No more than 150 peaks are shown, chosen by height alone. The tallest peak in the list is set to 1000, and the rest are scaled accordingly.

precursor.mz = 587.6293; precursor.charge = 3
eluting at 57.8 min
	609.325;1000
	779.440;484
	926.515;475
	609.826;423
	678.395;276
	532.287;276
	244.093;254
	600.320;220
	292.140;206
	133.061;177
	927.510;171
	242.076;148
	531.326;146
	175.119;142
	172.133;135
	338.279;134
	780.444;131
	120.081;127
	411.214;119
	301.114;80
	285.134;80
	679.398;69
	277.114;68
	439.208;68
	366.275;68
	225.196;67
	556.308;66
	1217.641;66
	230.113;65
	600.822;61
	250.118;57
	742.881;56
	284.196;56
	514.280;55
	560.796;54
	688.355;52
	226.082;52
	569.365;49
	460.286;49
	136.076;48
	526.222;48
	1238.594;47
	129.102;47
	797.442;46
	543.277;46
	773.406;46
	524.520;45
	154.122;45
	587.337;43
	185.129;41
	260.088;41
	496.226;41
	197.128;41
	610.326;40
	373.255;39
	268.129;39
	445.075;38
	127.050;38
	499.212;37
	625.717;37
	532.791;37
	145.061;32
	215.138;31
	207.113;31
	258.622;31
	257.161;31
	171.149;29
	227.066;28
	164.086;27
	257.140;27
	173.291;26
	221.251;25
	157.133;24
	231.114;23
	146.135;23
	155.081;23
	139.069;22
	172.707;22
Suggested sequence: GSDQGVPGHFTFASVVR
P(correct): 0.99
Molecular formula: C78H117N23O24; Theoretical neutral mass: 1759.8642 Da; Precursor error: +1.1 ppm; Backbone bonds with an ion: 12 of 16; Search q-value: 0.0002; Organism: Candidatus Thiodictyon; Precursor neutral mass: 1759.866 Da; Residues the ladder does not order: G1-S2, Q4-V6
Labelled peaks: 609.325 -> y11 2+ | 779.440 -> y7 | 926.515 -> y8 | 609.826 -> y11 2+ M+1 | 678.395 -> y6 | 532.287 -> y9 2+ | 244.093 -> int. DQ | 600.320 -> y11-H2O 2+ | 292.140 -> int. PGH | 242.076 -> b3-H2O | 531.326 -> y5 | 175.119 -> y1 | 780.444 -> y7 M+1 | 120.081 -> immonium F | 301.114 -> int. DQG | 285.134 -> int. HF | 679.398 -> y6 M+1 | 439.208 -> int. PGHF | 1217.641 -> y11 | 600.822 -> y11-H2O 2+ M+1 | 742.881 -> y14-NH3 2+ | 560.796 -> y10 2+ | 460.286 -> y4 | 526.222 -> b6-H2O | 260.088 -> b3 | 197.128 -> int. VP | 610.326 -> y11 2+ M+2 | 373.255 -> y3 | 127.050 -> b2-H2O | 532.791 -> y9 2+ M+1 | 145.061 -> b2 | 257.161 -> y2-NH3 | 257.140 -> int. HF-CO | 155.081 -> int. PG

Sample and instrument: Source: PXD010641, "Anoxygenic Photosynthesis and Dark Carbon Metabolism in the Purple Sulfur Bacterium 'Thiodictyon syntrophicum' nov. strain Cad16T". Sampled organism(s): Candidatus Thiodictyon syntrophicum str. Cad16. Conditions of this sample: strain: Cad16T; genome: GCA_002813775.1; material: cells from in situ dialysis bag culture; medium: autotrophic Pfennig's medium II; setting: Lake Cadagno chemocline, in situ. Digestion was done with trypsin. Mass spectrometer Q Exactive, fragmentation HCD.